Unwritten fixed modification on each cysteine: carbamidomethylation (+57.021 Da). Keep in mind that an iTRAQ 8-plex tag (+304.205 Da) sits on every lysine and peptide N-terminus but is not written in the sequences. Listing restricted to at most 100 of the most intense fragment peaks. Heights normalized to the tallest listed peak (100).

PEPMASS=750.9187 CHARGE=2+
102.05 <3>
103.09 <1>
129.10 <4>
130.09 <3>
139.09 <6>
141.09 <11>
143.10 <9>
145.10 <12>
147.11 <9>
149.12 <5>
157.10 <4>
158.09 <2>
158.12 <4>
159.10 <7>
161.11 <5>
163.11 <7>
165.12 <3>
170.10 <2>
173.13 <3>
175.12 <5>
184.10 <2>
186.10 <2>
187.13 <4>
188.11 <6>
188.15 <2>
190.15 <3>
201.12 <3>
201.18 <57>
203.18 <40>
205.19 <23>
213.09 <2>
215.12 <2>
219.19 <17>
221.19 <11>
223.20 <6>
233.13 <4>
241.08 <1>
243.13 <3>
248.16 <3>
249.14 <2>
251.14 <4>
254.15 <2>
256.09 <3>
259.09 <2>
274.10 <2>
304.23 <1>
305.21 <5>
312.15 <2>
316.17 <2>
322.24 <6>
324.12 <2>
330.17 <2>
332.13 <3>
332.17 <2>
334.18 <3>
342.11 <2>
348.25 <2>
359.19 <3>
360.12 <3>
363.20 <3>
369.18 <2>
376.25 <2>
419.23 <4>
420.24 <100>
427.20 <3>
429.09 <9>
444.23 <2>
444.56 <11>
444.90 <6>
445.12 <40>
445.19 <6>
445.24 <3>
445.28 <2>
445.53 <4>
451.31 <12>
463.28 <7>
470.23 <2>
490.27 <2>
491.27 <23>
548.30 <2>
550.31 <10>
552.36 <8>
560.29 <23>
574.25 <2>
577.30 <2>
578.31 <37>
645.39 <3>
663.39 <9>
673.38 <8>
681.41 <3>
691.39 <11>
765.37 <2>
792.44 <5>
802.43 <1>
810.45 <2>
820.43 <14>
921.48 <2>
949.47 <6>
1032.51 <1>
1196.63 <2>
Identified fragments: 451.31 (y1 +K) | 552.36 (y2 +T) | 681.41 (y3 +E) | 810.45 (y4 +E) | 420.24 (b1 +D) | 491.27 (b2 +A) | 578.31 (b3 +S) | 691.39 (b4 +L) | 820.43 (b5 +E) | 949.47 (b6 +E) | 663.39 (y3-H2O) | 792.44 (y4-H2O) | 560.29 (b3-H2O) | 673.38 (b4-H2O) | 802.43 (b5-H2O) | 1032.51 (b7-H2O) | 463.28 (a2) | 550.31 (a3) | 921.48 (a6) | 312.15 (int SLE-H2O) | 330.17 (int SLE) | 102.05 (immonium E) | 305.21 (intact tag)
First choice: DASLEETK
How sure: secure, 99%
PTMs: only the fixed ones; Molecular formula: C50[13C]14H109N15[15N]2O23; Precursor error: -4.3 ppm; Matched intensity: 40%; Bonds covered: 7 of 7; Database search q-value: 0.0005; Residues whose order the peaks leave open: none

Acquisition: Source species: Rattus rattus. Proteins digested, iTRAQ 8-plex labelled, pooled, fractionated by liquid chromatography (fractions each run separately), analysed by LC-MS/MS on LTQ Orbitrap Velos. Sample details: material: INS-1E insulinoma cells; strain: INS-1E. The protease here was trypsin. Fragmentation by HCD; spectra measured on LTQ Orbitrap Velos.